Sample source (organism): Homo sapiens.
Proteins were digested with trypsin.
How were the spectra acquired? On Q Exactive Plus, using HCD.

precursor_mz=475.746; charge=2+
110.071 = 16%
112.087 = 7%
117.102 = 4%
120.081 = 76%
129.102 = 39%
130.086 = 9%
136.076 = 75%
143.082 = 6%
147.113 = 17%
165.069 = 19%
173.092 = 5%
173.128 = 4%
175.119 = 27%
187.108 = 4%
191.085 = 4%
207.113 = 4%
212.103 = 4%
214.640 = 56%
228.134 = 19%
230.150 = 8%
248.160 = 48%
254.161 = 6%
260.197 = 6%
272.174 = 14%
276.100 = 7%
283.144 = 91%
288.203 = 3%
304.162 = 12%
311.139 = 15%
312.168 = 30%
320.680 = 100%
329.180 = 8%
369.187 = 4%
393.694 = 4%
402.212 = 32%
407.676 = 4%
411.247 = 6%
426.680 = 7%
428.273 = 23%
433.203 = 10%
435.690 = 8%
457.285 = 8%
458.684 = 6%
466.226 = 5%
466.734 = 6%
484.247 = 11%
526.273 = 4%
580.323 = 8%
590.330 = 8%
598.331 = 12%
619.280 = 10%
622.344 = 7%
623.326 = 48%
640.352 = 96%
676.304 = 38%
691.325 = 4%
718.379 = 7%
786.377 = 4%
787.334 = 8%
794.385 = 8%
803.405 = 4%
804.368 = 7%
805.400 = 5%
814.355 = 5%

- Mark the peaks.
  {"112.087": "imm(R-NH3)", "120.081": "imm(F)", "136.076": "imm(Y)", "175.119": "y1", "254.161": "y2-H2O", "272.174": "y2", "283.144": "a2", "311.139": "b2", "312.168": "y5-NH3²⁺", "320.680": "y5²⁺", "369.187": "internal-PDR", "393.694": "y6-NH3²⁺", "402.212": "y6²⁺", "411.247": "y3-NH3", "428.273": "y3", "526.273": "y4-NH3", "622.344": "y5-H2O", "623.326": "y5-NH3", "640.352": "y5"}

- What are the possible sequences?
  FYPDRPR
P(correct): 95%